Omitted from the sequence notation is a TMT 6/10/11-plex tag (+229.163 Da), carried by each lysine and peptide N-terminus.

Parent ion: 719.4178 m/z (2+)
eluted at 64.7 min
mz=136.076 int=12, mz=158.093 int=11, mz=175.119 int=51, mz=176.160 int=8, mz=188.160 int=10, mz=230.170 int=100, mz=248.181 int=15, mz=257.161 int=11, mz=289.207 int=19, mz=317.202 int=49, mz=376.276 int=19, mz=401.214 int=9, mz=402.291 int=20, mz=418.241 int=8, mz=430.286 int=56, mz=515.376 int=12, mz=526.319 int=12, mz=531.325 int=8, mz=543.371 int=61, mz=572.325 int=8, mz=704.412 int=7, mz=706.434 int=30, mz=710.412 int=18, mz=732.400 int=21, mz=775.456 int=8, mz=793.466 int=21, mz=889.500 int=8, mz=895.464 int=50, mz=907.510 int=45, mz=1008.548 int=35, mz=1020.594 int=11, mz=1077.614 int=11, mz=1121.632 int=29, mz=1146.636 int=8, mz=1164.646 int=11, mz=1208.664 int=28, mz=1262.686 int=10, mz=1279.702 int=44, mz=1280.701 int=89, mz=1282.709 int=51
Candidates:
* SLIYSNLGSVR: 0.99
PTMs: only the fixed ones
Monoisotopic mass: 1436.8190 Da
Bonds covered: 10 of 10
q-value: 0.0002
Source protein: Zyx102 protein (Zyx, Q9N675)
Location: 167-177
Organism: Drosophila melanogaster
Measured neutral mass: 1436.821 Da
Order taken from the database: none
Marked peaks:
imm(Y) 136.08
y1-NH3 158.09
y1 175.12
cleaved tag 230.17
y2-NH3 257.16
a1 289.21
b1 317.20
y4-NH3 401.21
a2 402.29
y4 418.24
b2 430.29
a3 515.38
y5 531.33
b3 543.37
b4 706.43
p-H2O++ 710.41
y7 732.40
b5-H2O 775.46
b5 793.47
b6-H2O 889.50
y8 895.46
b6 907.51
y9 1008.55
b7 1020.59
b8 1077.61
y10 1121.63
b9-H2O 1146.64
b9 1164.65

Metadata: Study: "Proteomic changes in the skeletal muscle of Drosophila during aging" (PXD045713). The sample originates from Drosophila melanogaster. The sample: run type: fraction series; strain: w1118; material: thorax (skeletal muscle), male; mixed conditions: age 1 week and 8 weeks; fraction: 11. Protease used: trypsin. Fragmentation by HCD; spectra measured on Orbitrap Fusion.